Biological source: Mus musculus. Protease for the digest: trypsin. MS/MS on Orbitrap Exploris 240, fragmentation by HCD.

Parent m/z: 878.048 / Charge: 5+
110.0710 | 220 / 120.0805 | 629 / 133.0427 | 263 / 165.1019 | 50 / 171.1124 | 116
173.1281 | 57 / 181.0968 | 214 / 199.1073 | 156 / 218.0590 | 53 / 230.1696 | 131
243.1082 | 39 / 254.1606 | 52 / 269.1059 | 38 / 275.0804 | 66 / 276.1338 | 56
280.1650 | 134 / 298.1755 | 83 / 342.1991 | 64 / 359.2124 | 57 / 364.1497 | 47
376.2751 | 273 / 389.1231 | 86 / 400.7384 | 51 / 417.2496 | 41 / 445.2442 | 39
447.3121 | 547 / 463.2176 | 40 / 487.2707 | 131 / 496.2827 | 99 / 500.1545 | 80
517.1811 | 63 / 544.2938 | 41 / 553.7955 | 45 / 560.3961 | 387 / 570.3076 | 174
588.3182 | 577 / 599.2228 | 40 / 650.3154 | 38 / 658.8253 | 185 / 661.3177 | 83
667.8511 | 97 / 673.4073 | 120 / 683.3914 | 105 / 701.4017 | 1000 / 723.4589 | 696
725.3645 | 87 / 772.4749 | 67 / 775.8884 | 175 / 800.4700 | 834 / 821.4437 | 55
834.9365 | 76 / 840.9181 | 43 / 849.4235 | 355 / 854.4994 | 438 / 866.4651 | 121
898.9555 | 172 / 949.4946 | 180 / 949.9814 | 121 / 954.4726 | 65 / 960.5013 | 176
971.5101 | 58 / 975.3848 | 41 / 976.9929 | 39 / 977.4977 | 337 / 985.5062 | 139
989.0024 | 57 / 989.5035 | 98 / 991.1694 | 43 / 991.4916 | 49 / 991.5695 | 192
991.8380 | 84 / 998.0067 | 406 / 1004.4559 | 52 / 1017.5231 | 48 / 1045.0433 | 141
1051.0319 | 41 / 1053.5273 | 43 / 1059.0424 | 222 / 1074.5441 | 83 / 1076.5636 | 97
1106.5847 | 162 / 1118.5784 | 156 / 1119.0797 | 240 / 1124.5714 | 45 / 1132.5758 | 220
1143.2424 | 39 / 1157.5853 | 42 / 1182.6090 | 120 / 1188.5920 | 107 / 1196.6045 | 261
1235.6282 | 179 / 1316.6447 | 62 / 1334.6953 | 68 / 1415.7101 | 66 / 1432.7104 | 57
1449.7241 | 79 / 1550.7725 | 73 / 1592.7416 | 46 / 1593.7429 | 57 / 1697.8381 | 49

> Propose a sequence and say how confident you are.
1. [TMT6plex]-EGATLVC[Carbamidomethyl]GGNQVPRPGFFFQPTVFTDVEDHMYIAK[TMT6plex]: 99%

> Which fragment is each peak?
- 376.2751: y_1
- 447.3121: y_2
- 560.3961: y_3
- 723.4589: y_4
- 854.4994: y_5
- 496.2827: y_6^2+
- 1106.5847: y_7
- 553.7955: y_7^2+
- 1235.6282: y_8
- 1334.6953: y_9
- 667.8511: y_9^2+
- 1449.7241: y_10
- 725.3645: y_10^2+
- 1550.7725: y_11
- 775.8884: y_11^2+
- 1697.8381: y_12
- 849.4235: y_12^2+
- 898.9555: y_13^2+
- 998.0067: y_15^2+
- 991.1694: y_23^3+
- 359.2124: b_1
- 487.2707: b_3
- 588.3182: b_4
- 701.4017: b_5
- 800.4700: b_6
- 960.5013: b_7
- 1017.5231: b_8
- 1074.5441: b_9
- 1188.5920: b_10
- 1316.6447: b_11
- 1415.7101: b_12
- 834.9365: b_14^2+
- 985.5062: b_17^2+
- 1059.0424: b_18^2+
- 1132.5758: b_19^2+
- 1196.6045: b_20^2+
- 989.0024: y_15-H2O^2+
- 1053.5273: y_16-NH3^2+
- 570.3076: b_4-H2O
- 683.3914: b_5-H2O
- 976.9929: b_17-NH3^2+
- 673.4073: a_5
- 772.4749: a_6
- 171.1124: int. PT-CO
- 181.0968: int. PT-H2O
- 199.1073: int. PT
- 218.0590: int. C[Carbamidomethyl]G
- 243.1082: int. NQ
- 254.1606: int. PR
- 269.1059: int. HM
- 275.0804: int. C[Carbamidomethyl]GG
- 276.1338: int. FQ
- 280.1650: int. PTV-H2O
- 298.1755: int. PTV
- 364.1497: int. FTD
- 389.1231: int. C[Carbamidomethyl]GGN
- 445.2442: int. PTVF
- 463.2176: int. VFTD
- 661.3177: int. PTVFTD
- 110.0710: imm H
- 120.0805: imm F
- 133.0427: imm C(cam)
- 230.1696: cleaved tag
- 989.5035: y_15-H2O^2+ isotope